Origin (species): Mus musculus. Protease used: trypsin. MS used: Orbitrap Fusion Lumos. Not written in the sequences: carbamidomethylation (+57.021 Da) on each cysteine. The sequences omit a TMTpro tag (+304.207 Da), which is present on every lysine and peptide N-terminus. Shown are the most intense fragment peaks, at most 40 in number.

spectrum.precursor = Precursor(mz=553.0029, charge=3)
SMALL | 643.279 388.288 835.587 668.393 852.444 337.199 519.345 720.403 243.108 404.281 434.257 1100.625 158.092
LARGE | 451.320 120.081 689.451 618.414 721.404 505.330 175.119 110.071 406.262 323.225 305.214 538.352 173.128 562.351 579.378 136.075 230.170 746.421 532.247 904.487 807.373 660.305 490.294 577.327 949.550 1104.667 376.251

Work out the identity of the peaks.
- imm. F, 120.081
- int GGQ, 243.108
- intact tag, 305.214
- b1, 406.262
- y1, 451.320
- b2, 505.330
- y2-NH3, 562.351
- y2, 579.378
- b3, 618.414
- b4, 689.451

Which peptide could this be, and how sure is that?
TVIAFGGQQK
Confidence: confident, 99%
Other candidates: none
Apparently also in the isolation window: TISDMFQNQDR (3+), giving y1 175.119, b2 519.345, y4 532.247, y5 660.305, b4 721.404, y6 807.373, b5 852.444